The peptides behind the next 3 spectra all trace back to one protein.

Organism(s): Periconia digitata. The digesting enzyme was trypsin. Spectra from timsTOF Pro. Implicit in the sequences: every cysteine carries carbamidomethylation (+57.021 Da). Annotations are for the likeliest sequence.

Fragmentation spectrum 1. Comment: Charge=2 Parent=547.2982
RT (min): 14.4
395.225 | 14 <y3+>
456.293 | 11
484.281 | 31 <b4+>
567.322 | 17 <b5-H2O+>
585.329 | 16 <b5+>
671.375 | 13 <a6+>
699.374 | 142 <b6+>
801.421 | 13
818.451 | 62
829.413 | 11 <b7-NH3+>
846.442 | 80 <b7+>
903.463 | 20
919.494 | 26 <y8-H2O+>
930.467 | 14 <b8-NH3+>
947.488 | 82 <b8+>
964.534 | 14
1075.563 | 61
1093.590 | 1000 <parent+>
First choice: RDVITNFTK
Confidence in the match: 99%

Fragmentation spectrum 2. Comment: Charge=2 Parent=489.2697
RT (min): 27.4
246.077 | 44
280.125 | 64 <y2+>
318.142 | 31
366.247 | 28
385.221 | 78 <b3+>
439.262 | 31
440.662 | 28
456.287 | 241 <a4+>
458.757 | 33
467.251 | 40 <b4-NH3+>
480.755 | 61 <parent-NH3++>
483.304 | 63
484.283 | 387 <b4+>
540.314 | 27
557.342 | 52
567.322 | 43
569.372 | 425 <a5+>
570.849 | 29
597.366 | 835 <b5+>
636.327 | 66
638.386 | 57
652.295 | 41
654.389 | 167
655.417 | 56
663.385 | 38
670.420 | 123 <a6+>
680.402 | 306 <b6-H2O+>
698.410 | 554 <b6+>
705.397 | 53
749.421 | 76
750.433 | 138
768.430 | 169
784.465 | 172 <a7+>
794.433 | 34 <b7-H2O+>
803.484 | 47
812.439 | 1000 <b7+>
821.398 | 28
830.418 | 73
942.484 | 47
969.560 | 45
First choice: LRDVITNF
Confidence in the match: 95%

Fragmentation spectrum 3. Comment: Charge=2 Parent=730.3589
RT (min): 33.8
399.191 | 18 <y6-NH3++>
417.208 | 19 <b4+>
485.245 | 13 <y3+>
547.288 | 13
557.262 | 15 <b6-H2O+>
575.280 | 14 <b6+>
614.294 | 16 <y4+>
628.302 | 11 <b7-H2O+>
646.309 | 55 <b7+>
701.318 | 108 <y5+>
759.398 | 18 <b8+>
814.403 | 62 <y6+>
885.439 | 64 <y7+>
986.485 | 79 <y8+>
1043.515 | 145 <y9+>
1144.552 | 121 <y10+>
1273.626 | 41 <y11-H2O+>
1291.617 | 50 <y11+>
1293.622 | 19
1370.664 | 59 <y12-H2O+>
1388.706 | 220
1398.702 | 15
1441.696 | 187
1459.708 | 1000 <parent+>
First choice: APFTGTAISEYFR
Confidence in the match: 99%

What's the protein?
ATP synthase subunit alpha (PDIGIT_LOCUS2153, A0A9W4U388).

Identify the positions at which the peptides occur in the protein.
APFTGTAISEYFR (290-302), LRDVITNF (541-548), RDVITNFTK (542-550).

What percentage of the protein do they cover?
The coverage comes to 23 of 553 residues, or 4%.